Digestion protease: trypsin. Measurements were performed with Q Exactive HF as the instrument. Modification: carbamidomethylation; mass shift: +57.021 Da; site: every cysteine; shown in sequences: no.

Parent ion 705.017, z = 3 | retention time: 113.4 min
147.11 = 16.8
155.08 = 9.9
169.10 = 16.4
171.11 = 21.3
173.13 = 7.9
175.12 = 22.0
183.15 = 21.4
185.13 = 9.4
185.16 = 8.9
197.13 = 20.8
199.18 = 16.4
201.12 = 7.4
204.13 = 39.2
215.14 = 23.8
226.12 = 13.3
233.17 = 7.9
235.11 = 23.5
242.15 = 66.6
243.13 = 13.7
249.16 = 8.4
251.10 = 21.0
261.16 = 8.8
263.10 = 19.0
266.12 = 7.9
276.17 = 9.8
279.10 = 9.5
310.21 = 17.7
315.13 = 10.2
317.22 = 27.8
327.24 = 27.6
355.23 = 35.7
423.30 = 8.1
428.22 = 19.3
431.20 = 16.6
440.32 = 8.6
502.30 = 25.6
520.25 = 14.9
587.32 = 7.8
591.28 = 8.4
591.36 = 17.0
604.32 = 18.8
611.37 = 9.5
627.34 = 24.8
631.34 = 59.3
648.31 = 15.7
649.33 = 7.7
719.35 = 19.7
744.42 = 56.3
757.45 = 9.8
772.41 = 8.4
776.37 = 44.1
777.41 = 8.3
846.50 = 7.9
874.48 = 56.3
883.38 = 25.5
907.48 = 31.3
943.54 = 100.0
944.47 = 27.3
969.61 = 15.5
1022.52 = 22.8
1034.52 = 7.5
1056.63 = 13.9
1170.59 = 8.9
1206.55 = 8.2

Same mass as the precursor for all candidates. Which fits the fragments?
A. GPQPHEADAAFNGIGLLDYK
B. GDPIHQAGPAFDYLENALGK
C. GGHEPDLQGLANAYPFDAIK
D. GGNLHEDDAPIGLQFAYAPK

Pick B, GDPIHQAGPAFDYLENALGK.

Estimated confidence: 0.99
Ion assignments:
147.11: y1
204.13: y2
226.12: int(AGP)
242.15: int(ALG)
315.13: int(ENA)
317.22: y3
428.22: b9-H2O++
431.20: int(PAFD)
502.30: y5
520.25: b5
604.32: int(PIHQAG)
631.34: y6
648.31: b6
719.35: b7
744.42: y7
776.37: b8
907.48: y8
944.47: b10
1022.52: y9
1206.55: b12